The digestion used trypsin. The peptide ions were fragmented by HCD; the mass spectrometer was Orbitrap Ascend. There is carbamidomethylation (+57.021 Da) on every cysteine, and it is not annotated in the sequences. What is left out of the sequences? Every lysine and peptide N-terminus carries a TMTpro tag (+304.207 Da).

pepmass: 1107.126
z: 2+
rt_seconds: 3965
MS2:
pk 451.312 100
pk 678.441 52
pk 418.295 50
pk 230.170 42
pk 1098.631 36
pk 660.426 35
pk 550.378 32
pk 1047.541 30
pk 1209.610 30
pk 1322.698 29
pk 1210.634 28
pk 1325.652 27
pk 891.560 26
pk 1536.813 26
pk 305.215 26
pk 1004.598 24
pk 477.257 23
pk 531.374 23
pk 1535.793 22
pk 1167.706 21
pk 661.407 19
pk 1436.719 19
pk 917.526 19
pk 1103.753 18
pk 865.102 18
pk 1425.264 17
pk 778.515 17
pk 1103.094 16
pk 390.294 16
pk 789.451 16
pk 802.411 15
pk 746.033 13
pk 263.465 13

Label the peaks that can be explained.
451.312 [y1], 550.378 [y2], 678.441 [y3], 891.560 [y5], 1167.706 [y7], 418.295 [b1], 531.374 [b2], 660.426 [b3], 917.526 [b5], 1209.610 [b7], 1322.698 [b8], 1436.719 [b9], 1535.793 [b10], 661.407 [y3-NH3], 1536.813 [y10-NH3], 390.294 [a1], 1098.631 [precursor-NH3²⁺]

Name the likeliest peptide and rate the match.
LIEQEEYLNVQVK [0.99]